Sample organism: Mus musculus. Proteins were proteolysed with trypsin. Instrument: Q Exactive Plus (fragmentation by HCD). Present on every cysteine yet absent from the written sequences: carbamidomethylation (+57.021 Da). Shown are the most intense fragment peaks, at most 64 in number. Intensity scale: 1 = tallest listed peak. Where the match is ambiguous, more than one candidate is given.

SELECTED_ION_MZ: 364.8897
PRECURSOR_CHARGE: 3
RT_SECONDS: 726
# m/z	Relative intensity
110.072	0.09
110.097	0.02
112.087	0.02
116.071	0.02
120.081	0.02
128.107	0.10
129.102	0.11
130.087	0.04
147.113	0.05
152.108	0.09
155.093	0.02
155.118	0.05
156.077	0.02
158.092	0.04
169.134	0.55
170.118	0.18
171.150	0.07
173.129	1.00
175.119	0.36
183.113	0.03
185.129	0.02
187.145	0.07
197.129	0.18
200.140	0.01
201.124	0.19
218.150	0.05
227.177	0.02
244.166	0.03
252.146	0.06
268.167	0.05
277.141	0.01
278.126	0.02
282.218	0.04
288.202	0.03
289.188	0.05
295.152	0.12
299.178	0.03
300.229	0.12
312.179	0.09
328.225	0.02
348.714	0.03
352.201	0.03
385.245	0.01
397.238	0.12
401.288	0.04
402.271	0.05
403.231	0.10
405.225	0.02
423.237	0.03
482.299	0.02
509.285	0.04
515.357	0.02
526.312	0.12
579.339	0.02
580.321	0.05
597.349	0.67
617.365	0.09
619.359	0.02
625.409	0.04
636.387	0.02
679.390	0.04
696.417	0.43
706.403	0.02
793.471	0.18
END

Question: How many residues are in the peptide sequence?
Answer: 9 residues long.

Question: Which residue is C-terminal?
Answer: R, arginine.

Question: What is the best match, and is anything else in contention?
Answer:
1. TVVPVAK[hydroxyisobutyryl]HR (90%)

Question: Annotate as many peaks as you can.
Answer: 110.072 [imm. H], 112.087 [imm. R-NH3], 158.092 [y1-NH3], 169.134 [internal VP-CO], 173.129 [a2], 175.119 [y1], 183.113 [b2-H2O], 197.129 [internal VP], 201.124 [b2], 268.167 [internal PVA], 295.152 [y2-NH3], 299.178 [y4++], 312.179 [y2], 348.714 [y5++], 352.201 [internal K[hydroxyisobutyryl]H], 385.245 [internal VAK[hydroxyisobutyryl]], 423.237 [internal AK[hydroxyisobutyryl]H], 482.299 [internal PVAK[hydroxyisobutyryl]], 509.285 [y3-NH3], 526.312 [y3], 579.339 [y4-H2O], 580.321 [y4-NH3], 597.349 [y4], 619.359 [internal PVAK[hydroxyisobutyryl]H], 679.390 [y5-NH3], 696.417 [y5], 793.471 [y6]